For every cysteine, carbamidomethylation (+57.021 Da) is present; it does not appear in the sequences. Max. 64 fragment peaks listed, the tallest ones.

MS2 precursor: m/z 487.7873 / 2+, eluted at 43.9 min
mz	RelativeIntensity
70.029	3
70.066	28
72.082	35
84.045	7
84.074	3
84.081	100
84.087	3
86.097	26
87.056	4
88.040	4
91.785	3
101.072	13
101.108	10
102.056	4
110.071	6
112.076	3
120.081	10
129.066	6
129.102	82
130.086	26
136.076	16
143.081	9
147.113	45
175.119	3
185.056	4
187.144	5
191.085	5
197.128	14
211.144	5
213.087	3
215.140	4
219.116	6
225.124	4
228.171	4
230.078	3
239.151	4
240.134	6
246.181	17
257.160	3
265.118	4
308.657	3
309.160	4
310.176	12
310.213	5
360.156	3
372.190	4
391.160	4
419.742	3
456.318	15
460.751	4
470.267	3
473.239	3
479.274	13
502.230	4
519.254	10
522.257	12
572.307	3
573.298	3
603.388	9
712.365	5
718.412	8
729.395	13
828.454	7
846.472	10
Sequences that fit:
  KQDFPLVK (0.99)
Modifications: none; Formula: C46H75N11O12; Precursor mass error: +0.4 ppm; Share of listed intensity explained: 77%; Protein match: V-type proton ATPase subunit E 1 (Atp6v1e1, P50518); Location: 138-145; Taxon: Mus musculus; Precursor neutral mass: 973.560 Da; Order taken from the database: none
Fragment ions:
Imm-P: 70.066
Imm-V: 72.082
Imm-Q-NH3: 84.045
Imm-K-NH3: 84.081
Imm-L/I: 86.097
Imm-D: 88.040
Imm-Q: 101.072
a1: 101.108
Imm-F: 120.081
y1-H2O: 129.102
y1-NH3: 130.086
y1: 147.113
PL internal: 211.144
y2-H2O: 228.171
b2-H2O: 239.151
b2-NH3: 240.134
y2: 246.181
b2: 257.160
b5++: 308.657
PLV internal: 310.213
DFP internal: 360.156
b3: 372.190
QDF internal: 391.160
y4: 456.318
DFPL internal: 473.239
prec-NH3++: 479.274
b4-NH3: 502.230
b4: 519.254
y5: 603.388
b6-NH3: 712.365
y6: 718.412
b6: 729.395
b7: 828.454
y7: 846.472

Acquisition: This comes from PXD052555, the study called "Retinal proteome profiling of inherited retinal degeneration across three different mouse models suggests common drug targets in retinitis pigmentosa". The analysed material came from Mus musculus. Sample conditions: material: retina; genotype: wild type; health: healthy; time: postnatal day 38; setting: dark rearing to postnatal day 28, then cyclic light rearing for 9 days; sex: male. Proteolytic enzyme: trypsin. Mass spectrometer: Q Exactive. Fragmentation method: HCD.